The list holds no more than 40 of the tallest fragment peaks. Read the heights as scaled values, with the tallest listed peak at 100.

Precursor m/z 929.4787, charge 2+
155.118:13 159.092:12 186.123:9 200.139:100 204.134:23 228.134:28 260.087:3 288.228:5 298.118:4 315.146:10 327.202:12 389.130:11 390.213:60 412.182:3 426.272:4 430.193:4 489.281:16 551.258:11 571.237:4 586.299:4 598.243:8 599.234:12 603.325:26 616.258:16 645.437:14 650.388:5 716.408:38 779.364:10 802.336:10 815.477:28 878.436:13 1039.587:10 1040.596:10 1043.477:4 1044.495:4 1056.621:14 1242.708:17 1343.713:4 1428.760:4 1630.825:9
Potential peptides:
1) [+57.0215]-GLSDGEWQLVLNVWGK, probability 65%
Measured neutral mass: 1856.943 Da
Interpreted peaks: 204.13 = y2; 390.21 = y3; 489.28 = y4; 603.33 = y5; 716.41 = y6; 815.48 = y7; 1056.62 = y9; 1242.71 = y10; 1428.76 = y12; 1630.83 = y14; 228.13 = b2; 430.19 = b4; 616.26 = b6; 802.34 = b7; 1043.48 = b9; 186.12 = y2-H2O; 586.30 = y5-NH3; 1039.59 = y9-NH3; 412.18 = b4-H2O; 598.24 = b6-H2O; 200.14 = a2; 260.09 = internal-SDG; 315.15 = internal-WQ; 327.20 = internal-VLN; 389.13 = internal-SDGE; 426.27 = internal-VLNV; 159.09 = imm. W; 1040.60 = y9-NH3 iso1

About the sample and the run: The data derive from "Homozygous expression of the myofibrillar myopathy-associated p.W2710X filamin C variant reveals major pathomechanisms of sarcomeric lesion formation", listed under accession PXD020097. The sample is from Mus musculus. Sample conditions: material: soleus muscle fiber sarcoplasm, laser-microdissected; extract: tryptic digest. Protease for the digest: trypsin. Spectra were acquired on Q Exactive.